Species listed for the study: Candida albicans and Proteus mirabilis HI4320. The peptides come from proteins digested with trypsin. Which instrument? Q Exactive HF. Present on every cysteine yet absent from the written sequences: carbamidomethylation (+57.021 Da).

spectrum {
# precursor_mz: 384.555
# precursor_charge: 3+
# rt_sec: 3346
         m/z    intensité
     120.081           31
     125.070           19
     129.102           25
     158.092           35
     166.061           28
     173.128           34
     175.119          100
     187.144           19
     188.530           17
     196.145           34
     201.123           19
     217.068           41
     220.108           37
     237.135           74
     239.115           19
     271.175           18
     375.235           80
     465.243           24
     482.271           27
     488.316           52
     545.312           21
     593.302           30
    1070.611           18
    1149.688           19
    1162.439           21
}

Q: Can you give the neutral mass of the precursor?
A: That works out to 1150.643 Da: (m/z − 1.00728) × 3.

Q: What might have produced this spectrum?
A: {"VHLDQALSLR": "99%"}

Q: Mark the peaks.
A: 158.092 -> y1-NH3, 173.128 -> internal-LS-CO, 175.119 -> y1, 201.123 -> internal-LS, 237.135 -> b2, 271.175 -> y2-NH3, 375.235 -> y3, 465.243 -> b4, 488.316 -> y4, 593.302 -> b5

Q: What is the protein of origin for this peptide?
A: Chromosome partition protein (mukB, B4ET39, Proteus mirabilis), residues 283 to 292.

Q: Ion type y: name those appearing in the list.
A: y1, y3 and y4.

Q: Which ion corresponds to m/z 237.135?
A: The peak at m/z 237.135 comes from b2, that is, the first 2 residues (VH), charge 1+.